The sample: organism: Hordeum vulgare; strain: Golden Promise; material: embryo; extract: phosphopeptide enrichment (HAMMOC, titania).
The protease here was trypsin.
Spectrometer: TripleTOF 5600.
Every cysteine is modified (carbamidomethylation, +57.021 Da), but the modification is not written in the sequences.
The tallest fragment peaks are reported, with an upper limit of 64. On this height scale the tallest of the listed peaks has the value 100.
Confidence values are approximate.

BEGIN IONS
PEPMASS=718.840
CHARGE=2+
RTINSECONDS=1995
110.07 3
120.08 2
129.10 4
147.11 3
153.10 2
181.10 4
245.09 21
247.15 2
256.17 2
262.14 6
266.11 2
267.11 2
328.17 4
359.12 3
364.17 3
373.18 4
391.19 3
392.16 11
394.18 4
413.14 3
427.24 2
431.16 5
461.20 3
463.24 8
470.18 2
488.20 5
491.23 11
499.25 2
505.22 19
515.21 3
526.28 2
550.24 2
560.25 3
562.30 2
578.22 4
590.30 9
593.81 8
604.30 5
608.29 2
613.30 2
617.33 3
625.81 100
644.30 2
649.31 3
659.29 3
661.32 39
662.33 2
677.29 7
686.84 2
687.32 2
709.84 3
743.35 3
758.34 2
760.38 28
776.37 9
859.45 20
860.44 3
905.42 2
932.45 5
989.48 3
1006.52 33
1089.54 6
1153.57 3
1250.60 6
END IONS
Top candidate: DAPM[Oxidation]FVVGVNEDK
Conf.: 99%
Mods: oxidation on M4
Chemical formula: C62H97N15O22S
Order taken from the database: D1-A2, D12-K13
Marked peaks: immonium F at 120.08; int PM[Oxidation] at 245.09; int VVG at 256.17; y(2) at 262.14; b(3)-H2O at 266.11; y(3)-H2O at 373.18; y(3) at 391.19; int PM[Oxidation]F at 392.16; int M[Oxidation]FV at 394.18; b(4)-H2O at 413.14; b(4) at 431.16; y(4)-NH3 at 488.20; int PM[Oxidation]FV at 491.23; y(4) at 505.22; b(5) at 578.22; int PM[Oxidation]FVV at 590.30; y(11)-CH4SO++ at 593.81; y(5) at 604.30; y(11)++ at 625.81; y(6)-NH3 at 644.30; b(6)-H2O at 659.29; y(6) at 661.32; b(6) at 677.29; precursor-CH4SO++ at 686.84; precursor-H2O++ at 709.84; y(7)-NH3 at 743.35; b(7)-H2O at 758.34; y(7) at 760.38; b(7) at 776.37; y(8) at 859.45; b(9) at 932.45; y(9)-NH3 at 989.48; y(9) at 1006.52; y(10) at 1153.57; y(11) at 1250.60